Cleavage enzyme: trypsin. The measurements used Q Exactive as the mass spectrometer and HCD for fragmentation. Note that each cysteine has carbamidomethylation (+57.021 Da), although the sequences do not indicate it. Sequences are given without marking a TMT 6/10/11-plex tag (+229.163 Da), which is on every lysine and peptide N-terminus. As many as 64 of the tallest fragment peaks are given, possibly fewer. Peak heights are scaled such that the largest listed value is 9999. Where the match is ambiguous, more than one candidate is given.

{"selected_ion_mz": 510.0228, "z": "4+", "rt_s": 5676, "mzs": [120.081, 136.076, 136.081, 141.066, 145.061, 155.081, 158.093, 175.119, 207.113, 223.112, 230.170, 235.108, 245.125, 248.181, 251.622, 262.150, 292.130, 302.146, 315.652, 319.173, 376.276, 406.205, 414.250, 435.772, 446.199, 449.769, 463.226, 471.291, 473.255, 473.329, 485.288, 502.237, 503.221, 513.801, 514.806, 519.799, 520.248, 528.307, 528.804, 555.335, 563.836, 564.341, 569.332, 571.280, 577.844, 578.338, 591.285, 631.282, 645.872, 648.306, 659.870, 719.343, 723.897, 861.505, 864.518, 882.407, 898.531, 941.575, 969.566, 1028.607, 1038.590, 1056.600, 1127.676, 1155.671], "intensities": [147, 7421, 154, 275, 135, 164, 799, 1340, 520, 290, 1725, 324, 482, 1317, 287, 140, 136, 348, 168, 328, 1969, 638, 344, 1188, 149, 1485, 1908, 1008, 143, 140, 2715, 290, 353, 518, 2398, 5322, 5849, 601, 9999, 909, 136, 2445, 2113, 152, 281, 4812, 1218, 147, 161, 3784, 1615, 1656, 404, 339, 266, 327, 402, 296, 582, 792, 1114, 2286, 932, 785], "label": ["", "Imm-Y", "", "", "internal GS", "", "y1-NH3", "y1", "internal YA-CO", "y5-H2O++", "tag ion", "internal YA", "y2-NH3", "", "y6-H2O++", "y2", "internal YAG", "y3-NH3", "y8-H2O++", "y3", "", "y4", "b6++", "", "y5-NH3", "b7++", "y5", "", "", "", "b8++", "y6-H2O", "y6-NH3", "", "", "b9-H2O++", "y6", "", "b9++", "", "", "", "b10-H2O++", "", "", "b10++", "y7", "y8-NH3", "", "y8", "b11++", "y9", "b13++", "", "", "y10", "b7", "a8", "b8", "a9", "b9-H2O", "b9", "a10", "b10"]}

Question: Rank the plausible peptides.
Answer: ARPVSSAASVYAGAGGSGSR (firm)

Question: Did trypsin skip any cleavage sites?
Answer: It has none.

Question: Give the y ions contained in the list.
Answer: y1, y2, y3, y4, y5, y6, y7, y8, y9 and y10.

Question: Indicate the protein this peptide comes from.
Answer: Keratin, type I cytoskeletal 18 (KRT18, P05783), residues 26 to 45.

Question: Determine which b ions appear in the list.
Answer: b6, b7, b8, b9, b10, b11 and b13.